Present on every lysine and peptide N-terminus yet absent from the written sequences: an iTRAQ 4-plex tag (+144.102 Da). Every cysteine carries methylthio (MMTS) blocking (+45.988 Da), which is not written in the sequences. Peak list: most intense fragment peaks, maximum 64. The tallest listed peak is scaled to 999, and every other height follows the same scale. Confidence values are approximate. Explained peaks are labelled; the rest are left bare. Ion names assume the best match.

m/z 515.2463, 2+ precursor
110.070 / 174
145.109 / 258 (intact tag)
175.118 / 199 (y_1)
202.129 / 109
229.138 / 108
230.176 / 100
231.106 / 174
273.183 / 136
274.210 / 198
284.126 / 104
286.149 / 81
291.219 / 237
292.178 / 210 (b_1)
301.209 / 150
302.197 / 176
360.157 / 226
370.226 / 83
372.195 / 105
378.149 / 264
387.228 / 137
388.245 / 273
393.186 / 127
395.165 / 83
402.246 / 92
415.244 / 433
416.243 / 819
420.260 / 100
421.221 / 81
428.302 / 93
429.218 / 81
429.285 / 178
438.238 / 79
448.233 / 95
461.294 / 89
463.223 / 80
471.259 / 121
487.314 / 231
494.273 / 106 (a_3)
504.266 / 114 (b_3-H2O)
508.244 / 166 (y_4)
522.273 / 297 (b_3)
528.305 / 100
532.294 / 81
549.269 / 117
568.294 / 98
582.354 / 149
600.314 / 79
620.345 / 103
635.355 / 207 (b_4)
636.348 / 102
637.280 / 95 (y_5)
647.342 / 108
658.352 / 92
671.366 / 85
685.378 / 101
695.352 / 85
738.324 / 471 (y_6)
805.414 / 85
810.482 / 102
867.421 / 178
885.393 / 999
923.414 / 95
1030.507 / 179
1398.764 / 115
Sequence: FTEICAR
Chance of being right: 99%
Monoisotopic mass: 1028.4905 Da
Precursor mass error: -12.1 ppm
Explained intensity: 20%
Backbone bonds with an ion: 5 of 6
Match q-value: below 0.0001
Precursor neutral mass: 1028.478 Da

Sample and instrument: The sample under study is from Acidithiobacillus ferrooxidans ATCC 53993. Experimental condition: strain: ATCC 53993; material: cells; itraq mix: control (114), adapted to 100 mM CdSO4 (115), 60 min shock in 75 mM CdSO4 (116). The sample was digested using trypsin. The peptides were measured on TripleTOF 5600.